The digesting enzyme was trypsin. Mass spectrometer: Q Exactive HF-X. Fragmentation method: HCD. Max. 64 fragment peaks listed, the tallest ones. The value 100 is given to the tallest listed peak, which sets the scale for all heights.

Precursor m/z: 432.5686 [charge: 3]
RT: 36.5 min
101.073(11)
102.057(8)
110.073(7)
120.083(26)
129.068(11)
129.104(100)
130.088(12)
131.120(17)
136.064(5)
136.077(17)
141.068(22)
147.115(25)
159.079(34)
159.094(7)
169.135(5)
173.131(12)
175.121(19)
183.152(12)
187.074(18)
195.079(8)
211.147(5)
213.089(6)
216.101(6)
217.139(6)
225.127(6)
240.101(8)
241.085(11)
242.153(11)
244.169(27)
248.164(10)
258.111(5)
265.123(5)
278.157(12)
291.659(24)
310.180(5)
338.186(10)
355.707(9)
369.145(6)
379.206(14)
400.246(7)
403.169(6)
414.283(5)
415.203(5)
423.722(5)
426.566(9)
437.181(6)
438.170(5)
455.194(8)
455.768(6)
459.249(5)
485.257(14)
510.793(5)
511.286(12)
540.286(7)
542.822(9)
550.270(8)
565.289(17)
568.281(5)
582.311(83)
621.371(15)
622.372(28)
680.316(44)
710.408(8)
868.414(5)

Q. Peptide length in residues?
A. The peptide is 10 residues long.

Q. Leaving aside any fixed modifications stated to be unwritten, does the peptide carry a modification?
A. Nope.

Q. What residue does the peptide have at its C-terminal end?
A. Arginine, i.e. R.

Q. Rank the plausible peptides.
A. QEQSLKPFYR
Reliability: 99%

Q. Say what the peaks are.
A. 175.121 (y1) | 338.186 (y2) | 485.257 (y3) | 582.311 (y4) | 291.659 (y4^2) | 710.408 (y5) | 355.707 (y5^2) | 455.768 (y7^2) | 258.111 (b2) | 565.289 (y4-17) | 510.793 (y8-18^2) | 511.286 (y8-17^2) | 240.101 (b2-18) | 241.085 (b2-17) | 369.145 (b3-17) | 455.194 (b4-18) | 568.281 (b5-18) | 101.073 (a1) | 426.566 (precursor-18^3) | 102.057 (imm. E) | 120.083 (imm. F) | 136.077 (imm. Y)

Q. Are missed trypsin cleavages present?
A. None were missed.